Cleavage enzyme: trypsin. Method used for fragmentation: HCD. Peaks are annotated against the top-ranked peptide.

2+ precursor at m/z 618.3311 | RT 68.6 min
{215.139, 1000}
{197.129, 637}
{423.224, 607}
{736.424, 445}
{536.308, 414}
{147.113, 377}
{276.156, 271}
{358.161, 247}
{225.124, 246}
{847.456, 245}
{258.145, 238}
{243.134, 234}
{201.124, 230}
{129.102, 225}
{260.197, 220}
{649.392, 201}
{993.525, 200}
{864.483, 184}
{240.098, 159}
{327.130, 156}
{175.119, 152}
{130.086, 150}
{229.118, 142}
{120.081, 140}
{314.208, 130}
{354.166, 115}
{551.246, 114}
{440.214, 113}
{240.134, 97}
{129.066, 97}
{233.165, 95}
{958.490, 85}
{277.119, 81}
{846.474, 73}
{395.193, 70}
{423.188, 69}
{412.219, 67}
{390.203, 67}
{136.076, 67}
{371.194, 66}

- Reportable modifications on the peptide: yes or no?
  Nope.

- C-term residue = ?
  Lysine, K.

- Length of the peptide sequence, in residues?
  The peptide has 10 residues.

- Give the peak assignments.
  147.113 y1 +K; 276.156 y2 +E; 423.224 y3 +F; 536.308 y4 +L; 649.392 y5 +L; 736.424 y6 +S; 864.483 y7 +Q; 993.525 y8 +E; 243.134 b2 +EL; 129.102 y1-H2O; 130.086 y1-NH3; 258.145 y2-H2O; 846.474 y7-H2O; 847.456 y7-NH3; 225.124 b2-H2O; 354.166 b3-H2O; 215.139 a2; 201.124 internal SL; 277.119 internal FE; 314.208 internal SLL; 371.194 internal LEQ; 390.203 internal LFE; 120.081 imm. F

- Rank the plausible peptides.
  - ELEQSLLFEK | 0.99

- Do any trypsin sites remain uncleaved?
  No missed sites.

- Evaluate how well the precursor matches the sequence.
  The theoretical value, m/z 618.3295, yields a relative error of +2.5 ppm.

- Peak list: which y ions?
  y1, y2, y3, y4, y5, y6, y7 and y8.

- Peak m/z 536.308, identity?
  m/z 536.308: y4, the last 4 residues (LFEK), charge 1+.